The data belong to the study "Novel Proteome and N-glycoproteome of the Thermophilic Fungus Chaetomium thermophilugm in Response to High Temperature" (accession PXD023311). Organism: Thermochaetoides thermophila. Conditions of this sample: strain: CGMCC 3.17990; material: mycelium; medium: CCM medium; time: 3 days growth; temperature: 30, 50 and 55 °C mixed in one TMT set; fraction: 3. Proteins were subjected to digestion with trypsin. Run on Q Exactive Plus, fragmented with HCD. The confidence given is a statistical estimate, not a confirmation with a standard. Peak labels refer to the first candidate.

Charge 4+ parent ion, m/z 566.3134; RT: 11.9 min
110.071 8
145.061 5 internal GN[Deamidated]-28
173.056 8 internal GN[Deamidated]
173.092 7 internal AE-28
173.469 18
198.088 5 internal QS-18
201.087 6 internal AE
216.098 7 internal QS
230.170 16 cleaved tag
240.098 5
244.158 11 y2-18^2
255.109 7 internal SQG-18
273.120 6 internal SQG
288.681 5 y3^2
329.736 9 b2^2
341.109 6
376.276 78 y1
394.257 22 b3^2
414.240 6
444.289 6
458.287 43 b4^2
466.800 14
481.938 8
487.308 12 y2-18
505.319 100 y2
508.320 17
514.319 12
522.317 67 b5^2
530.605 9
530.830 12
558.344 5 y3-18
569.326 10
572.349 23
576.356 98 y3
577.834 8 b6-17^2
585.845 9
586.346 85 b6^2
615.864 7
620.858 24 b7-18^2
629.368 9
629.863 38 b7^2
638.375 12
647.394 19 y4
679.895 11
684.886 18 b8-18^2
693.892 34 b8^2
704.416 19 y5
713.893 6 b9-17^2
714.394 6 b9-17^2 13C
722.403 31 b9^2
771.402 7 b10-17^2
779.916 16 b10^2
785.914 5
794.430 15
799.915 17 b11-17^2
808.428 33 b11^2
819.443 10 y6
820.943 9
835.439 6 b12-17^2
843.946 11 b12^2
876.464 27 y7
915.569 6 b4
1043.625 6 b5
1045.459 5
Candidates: {"[TMT6plex]-K[TMT6plex]AEQQQSQGN[Deamidated]GAAEK[TMT6plex]": "very strong, 99%"}
Mods: a TMT 6/10/11-plex tag on the N-terminus, a TMT 6/10/11-plex tag on K1, deamidation on N10 and a TMT 6/10/11-plex tag on K15 | Molecular formula: C86[13C]12H163N24[15N]3O33 | Calculated monoisotopic mass: 2261.2220 Da | Explained intensity: 80% | Backbone bonds with an ion: 13 of 14 | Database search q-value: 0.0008 | From protein: Putative phosphatidylinositol transporter protein (CTHT_0017550, G0S2K5) | Residues: 459-473 | Residues whose order the peaks leave open: K1-A2